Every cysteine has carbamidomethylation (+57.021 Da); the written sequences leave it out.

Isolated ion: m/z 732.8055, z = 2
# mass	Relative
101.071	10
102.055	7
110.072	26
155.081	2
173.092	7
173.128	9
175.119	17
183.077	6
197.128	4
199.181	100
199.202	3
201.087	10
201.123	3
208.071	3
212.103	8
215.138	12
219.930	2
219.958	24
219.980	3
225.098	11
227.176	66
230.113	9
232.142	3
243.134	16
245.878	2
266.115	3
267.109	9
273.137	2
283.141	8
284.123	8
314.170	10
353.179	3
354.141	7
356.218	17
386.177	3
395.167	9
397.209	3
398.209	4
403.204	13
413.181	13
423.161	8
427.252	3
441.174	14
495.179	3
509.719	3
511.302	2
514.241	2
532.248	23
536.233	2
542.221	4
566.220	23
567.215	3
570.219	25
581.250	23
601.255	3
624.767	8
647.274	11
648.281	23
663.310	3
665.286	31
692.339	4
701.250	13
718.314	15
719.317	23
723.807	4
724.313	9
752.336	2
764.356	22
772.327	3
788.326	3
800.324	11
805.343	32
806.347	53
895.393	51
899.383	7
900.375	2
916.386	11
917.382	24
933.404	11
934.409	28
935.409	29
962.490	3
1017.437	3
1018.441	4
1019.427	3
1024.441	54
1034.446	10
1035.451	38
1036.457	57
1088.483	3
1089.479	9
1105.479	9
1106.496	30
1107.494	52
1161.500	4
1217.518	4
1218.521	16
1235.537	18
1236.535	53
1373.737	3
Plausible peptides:
  DTSHEMVVACCR, 0.99
Mods: only the fixed ones
Precursor error: +0.6 ppm
Explained intensity: 27%
Bond coverage: 9 of 11
Taxon: Drosophila melanogaster
Stretches of unproven order: D1-T2
What each peak is:
102.055 immonium E
110.072 immonium H
175.119 y1
354.141 internal-SHE
413.181 a4
423.161 b4-H2O
441.174 b4
495.179 y3
542.221 a5
566.220 y4
570.219 b5
581.250 y9++
624.767 y10++
665.286 y5
701.250 b6
723.807 precursor-H2O++
764.356 y6
772.327 a7
800.324 b7
895.393 y7
899.383 b8
1024.441 y8
1161.500 y9

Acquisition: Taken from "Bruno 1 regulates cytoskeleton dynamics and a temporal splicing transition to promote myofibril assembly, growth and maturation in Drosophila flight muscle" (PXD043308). Material from Drosophila melanogaster was analysed. The sample: material: flight muscle. Digestion enzyme: trypsin. Fragmentation: HCD; instrument: Q Exactive HF.